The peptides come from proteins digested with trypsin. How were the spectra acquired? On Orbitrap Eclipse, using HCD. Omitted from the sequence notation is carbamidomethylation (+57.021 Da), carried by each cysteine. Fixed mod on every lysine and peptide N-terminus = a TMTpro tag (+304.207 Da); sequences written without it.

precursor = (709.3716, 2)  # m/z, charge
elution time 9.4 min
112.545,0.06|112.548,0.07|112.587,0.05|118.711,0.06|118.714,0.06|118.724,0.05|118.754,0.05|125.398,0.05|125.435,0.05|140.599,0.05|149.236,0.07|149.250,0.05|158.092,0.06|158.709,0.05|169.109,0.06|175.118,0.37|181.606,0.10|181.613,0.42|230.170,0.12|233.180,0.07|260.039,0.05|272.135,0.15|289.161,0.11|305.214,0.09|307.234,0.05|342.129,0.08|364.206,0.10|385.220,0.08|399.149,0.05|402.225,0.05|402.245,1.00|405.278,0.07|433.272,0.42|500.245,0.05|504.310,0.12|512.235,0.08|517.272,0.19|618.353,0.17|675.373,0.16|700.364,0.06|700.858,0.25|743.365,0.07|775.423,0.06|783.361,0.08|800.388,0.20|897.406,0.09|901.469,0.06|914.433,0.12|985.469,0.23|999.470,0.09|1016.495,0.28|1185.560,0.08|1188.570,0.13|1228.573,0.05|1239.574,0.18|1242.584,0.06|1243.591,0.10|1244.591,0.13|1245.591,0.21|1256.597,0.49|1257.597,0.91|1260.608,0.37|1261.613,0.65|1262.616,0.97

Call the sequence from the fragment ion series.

The precursor sits at m/z 709.3716 with charge 2+, so the neutral mass is 1416.729 Da.

Take water plus a proton (19.018) as the start and read the y series from the C-terminus:
y1 175.118: +156.100 = R
y2 289.161: +114.043 = N
y3 402.245: +113.084 = L/I
y4 517.272: +115.027 = D
y6 743.365: +226.093 = a gap that could be E + P
y7 800.388: +57.023 = G
y8 914.433: +114.045 = N
y9 985.469: +71.036 = A
MH+ exceeds the last y ion by 432.27, corresponding to Q with the terminal +304.21

From the N-terminus, the b series, with one proton (1.007) as its origin:
b1 433.272: +432.265 = Q with the terminal +304.21
b2 504.310: +71.038 = A
b3 618.353: +114.043 = N
b4 675.373: +57.020 = G
b6 901.469: +226.096 = a gap that could be E + P
b7 1016.495: +115.026 = D
MH+ less water exceeds the last b ion by 383.23, corresponding to unidentified residues

Result: QANG{226.096}DLNR, incomplete where a mass is shown. L = Leu or Ile.

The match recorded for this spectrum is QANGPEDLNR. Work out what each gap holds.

Gap 226.096 -> PE (226.095)
The peptide's calculated mass is 1416.728 Da.

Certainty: very strong
Peaks accounted for: y1-NH3 158.09; y1 175.12; y2-NH3 272.14; y2 289.16; cleaved tag 305.21; internal PED 342.13; y3-NH3 385.22; internal GPED 399.15; y3 402.25; a1 405.28; b1 433.27; y4-NH3 500.25; b2 504.31; y4 517.27; b3 618.35; b4 675.37; prec-H2O++ 700.36; prec-NH3++ 700.86; y6 743.37; y7-NH3 783.36; y7 800.39; y8-NH3 897.41; b6 901.47; y8 914.43; y9 985.47; b7-NH3 999.47; b7 1016.50